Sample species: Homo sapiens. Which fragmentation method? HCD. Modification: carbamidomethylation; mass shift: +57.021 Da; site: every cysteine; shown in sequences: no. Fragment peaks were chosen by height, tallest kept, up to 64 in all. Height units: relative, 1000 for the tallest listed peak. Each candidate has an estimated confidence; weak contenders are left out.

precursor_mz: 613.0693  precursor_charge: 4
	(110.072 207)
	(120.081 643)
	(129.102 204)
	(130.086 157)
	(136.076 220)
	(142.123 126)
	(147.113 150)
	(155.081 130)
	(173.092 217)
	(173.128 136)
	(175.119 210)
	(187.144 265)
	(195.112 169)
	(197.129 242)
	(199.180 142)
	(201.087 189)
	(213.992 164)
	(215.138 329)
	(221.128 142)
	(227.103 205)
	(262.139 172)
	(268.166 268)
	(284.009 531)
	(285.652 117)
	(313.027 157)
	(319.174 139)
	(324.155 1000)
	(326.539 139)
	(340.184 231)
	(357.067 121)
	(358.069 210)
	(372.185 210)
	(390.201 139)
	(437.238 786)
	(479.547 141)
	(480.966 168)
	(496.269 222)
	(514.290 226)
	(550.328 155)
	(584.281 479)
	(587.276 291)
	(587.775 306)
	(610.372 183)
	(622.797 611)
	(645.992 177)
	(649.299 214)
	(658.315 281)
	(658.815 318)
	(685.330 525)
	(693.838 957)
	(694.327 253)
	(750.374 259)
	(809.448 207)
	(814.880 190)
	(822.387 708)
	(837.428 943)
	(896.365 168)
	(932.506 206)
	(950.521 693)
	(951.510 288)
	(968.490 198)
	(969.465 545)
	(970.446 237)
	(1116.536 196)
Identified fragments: 147.113: y1, 262.139: y2, 390.201: y3, 584.281: y5, 685.330: y6, 822.387: y7, 969.465: y8, 1116.536: y9, 587.276: y10^2, 622.797: y11^2, 658.315: y12^2, 693.838: y13^2, 750.374: y14^2, 968.490: y18^2, 645.992: y18^3, 215.138: b2, 514.290: b5, 837.428: b8, 950.521: b9, 129.102: y1-H2O, 130.086: y1-NH3, 372.185: y3-H2O, 649.299: y12-H2O^2, 197.129: b2-H2O, 268.166: b3-H2O, 932.506: b9-H2O, 187.144: a2, 809.448: a8, 155.081: int. TA-H2O, 173.092: int. TA, 195.112: int. PP, 201.087: int. AE, 227.103: int. PE, 324.155: int. PPE, 437.238: int. PPEL, 550.328: int. PPELL, 110.072: imm(H), 120.081: imm(F), 587.775: y10^2 M+1, 658.815: y12^2 M+1
First choice: LTAEVPPELLAAAGFFHTGHQDK - 99%
Modified residues: none
Monoisotopic mass: 2448.2438 Da
Intensity explained: 75%
Protein match: Baculoviral IAP repeat-containing protein 7 (BIRC7, Q96CA5)
Location: 99-121
Neutral mass: 2448.248 Da
Residues the ladder does not order: L1-T2, A3-V5, P6-E8, G19-H20